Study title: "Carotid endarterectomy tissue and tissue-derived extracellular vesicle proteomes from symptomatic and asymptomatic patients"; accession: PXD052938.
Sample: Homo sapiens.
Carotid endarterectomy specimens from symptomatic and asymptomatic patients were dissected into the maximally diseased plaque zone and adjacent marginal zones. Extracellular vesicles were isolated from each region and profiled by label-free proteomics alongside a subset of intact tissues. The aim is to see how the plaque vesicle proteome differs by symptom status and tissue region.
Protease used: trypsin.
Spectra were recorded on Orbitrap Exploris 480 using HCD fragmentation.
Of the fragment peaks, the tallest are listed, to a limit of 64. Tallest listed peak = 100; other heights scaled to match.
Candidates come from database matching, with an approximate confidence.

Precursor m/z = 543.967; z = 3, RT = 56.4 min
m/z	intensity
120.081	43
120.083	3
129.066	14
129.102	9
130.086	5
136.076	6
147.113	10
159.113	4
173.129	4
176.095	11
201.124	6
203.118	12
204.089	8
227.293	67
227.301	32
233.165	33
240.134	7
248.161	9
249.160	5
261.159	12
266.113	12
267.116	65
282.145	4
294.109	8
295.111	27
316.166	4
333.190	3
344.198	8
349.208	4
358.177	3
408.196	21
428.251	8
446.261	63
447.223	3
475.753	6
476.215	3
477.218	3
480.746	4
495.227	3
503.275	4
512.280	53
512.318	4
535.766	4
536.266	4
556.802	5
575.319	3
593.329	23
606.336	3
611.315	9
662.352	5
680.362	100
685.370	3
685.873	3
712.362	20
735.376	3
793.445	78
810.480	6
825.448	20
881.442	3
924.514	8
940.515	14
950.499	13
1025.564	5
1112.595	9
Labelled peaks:
m/z 120.081: imm F
m/z 233.165: a_2
m/z 825.448: y_6
m/z 712.362: y_5
m/z 261.159: b_2
m/z 611.315: y_4
m/z 1112.595: y_9
m/z 924.514: y_7
m/z 136.076: imm Y
m/z 556.802: y_9²⁺
m/z 1025.564: y_8
m/z 685.873: y_12²⁺ 13C
m/z 685.370: y_12²⁺
m/z 606.336: y_10²⁺
Ranking: {"FLASVSTVLTSK[+58.0055]YR": "70%"}
Observed mass: 1628.879 Da